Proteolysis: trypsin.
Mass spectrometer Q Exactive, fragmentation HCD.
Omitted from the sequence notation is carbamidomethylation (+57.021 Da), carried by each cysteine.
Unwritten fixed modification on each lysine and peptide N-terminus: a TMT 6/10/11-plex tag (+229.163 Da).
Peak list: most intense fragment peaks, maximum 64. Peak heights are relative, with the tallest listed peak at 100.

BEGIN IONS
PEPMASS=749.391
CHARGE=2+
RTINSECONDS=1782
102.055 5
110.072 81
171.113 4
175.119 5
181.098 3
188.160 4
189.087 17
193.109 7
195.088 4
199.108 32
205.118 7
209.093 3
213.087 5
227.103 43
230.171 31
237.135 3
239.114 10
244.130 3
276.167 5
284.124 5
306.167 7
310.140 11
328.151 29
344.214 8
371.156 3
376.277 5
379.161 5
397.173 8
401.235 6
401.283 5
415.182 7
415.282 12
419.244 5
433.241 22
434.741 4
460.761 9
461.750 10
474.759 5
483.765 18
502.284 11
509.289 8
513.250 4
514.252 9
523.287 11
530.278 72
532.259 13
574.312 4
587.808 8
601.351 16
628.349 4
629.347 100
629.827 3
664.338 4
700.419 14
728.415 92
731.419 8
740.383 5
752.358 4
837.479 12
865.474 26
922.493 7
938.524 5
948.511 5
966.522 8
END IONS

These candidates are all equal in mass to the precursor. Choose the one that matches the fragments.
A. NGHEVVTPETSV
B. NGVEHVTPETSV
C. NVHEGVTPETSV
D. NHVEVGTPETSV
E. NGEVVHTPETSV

Candidate E.

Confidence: 99%
Labelled peaks: 102.055 (E immonium), 110.072 (H immonium), 171.113 (internal TP-CO), 181.098 (internal TP-H2O), 189.087 (internal TS), 199.108 (internal TP), 205.118 (y2), 209.093 (internal PE-H2O), 227.103 (internal PE), 230.171 (cleaved tag), 237.135 (internal VH), 239.114 (internal HT), 306.167 (y3), 310.140 (internal TPE-H2O), 328.151 (internal TPE), 344.214 (b1), 401.235 (b2), 415.182 (internal PETS), 433.241 (b6++), 474.759 (b7-H2O++), 483.765 (b7++), 502.284 (a3), 513.250 (b3-NH3), 514.252 (y5-H2O), 523.287 (b8-H2O++), 530.278 (b3), 532.259 (y5), 587.808 (b9-H2O++), 601.351 (a4), 629.347 (b4), 700.419 (a5), 728.415 (b5), 740.383 (precursor-H2O++), 752.358 (y7-H2O), 837.479 (a6), 865.474 (b6), 938.524 (a7), 948.511 (b7-H2O), 966.522 (b7)